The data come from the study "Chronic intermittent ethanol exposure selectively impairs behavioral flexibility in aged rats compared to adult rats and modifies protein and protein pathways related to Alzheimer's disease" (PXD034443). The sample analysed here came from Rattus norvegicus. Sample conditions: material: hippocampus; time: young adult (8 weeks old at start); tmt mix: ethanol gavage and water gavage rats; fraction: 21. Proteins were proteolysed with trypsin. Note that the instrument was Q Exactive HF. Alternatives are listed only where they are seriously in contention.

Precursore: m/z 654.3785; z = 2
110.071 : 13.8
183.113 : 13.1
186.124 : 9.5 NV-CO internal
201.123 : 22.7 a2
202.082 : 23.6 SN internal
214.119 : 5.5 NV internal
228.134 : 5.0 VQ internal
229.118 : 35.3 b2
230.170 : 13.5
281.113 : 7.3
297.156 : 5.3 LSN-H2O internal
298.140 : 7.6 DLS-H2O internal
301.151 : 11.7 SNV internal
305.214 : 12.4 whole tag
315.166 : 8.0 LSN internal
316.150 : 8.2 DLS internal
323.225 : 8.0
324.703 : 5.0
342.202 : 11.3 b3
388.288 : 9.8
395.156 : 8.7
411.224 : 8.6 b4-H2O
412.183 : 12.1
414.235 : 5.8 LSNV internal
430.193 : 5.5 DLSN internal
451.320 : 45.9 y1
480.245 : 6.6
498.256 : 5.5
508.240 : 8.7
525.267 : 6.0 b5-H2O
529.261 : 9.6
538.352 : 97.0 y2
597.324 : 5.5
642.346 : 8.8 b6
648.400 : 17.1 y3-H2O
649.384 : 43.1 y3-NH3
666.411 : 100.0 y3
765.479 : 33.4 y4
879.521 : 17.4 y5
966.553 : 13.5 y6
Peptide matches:
- LDLSNVQSK(+304.21) - 0.99
Modified residues: a TMTpro tag on K9
Mass error: +0.6 ppm
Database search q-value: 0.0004
Observed mass: 1306.742 Da
Order not shown by the fragments: L1-D2